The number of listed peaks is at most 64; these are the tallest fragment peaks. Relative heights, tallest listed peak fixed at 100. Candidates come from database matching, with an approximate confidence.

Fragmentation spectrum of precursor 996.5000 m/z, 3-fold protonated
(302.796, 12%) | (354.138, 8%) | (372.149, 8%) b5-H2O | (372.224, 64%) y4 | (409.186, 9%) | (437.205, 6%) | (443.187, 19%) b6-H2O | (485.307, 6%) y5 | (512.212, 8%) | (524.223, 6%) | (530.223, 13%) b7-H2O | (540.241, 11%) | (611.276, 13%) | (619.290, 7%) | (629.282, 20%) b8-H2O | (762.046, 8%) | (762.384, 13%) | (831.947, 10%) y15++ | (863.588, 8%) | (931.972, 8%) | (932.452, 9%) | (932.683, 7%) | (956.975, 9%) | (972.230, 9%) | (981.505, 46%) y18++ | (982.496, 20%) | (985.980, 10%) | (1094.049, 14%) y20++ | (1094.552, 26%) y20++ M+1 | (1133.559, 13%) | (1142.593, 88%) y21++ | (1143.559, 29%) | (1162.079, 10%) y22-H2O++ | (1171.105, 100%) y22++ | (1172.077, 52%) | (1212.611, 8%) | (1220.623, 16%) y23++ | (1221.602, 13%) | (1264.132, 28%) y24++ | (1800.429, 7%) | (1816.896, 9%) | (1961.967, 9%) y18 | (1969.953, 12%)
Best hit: SSGTGASVGPPQPSDQDTLVQRAEHIPAGK
Assignment confidence: highly likely
Modifications: none | Share of listed intensity explained: 60% | Protein: PDZ and LIM domain protein 5 (Pdlim5, Q8CI51) | Residues: 381-410 | Species: Mus musculus | Observed mass: 2986.478 Da

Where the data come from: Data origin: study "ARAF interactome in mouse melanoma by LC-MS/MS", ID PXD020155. This sample is of Mus musculus origin. Conditions of this sample: strain: NRAS-mutated mouse melanoma cells; material: cultured melanoma cells; medium: HAM F-12 with 10% fetal bovine serum; extract: anti-ARAF immunoprecipitation, on-bead tryptic digest. Protease used: trypsin. Instrument: Q Exactive HF-X, HCD.